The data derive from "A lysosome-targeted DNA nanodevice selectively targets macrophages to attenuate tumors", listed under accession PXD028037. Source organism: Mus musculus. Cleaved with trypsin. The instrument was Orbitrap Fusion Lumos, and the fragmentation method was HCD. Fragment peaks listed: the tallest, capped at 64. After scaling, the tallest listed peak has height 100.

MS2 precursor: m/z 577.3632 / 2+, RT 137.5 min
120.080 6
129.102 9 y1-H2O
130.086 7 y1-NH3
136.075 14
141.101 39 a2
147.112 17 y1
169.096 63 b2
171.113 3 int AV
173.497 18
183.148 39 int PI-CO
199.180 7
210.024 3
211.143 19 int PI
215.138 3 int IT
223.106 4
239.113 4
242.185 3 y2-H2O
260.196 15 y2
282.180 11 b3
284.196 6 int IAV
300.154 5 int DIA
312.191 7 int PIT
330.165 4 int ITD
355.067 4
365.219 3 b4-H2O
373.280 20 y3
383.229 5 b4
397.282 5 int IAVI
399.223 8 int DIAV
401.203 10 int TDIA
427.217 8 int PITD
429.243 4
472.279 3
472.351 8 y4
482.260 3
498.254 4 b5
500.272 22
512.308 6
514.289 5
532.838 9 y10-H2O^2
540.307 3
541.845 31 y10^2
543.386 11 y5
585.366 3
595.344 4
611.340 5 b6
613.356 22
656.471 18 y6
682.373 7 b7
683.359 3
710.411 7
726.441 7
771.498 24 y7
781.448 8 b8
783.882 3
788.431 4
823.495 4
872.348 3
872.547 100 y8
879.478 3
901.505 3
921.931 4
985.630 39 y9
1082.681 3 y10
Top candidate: APITDIAVIIK
Reliability: 0.99
PTMs: none
Molecular formula: C54H96N12O15
Calculated mass: 1152.7118 Da
Mass error: +0.0 ppm
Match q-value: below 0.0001
Organism: Mus musculus
Stretches of unproven order: none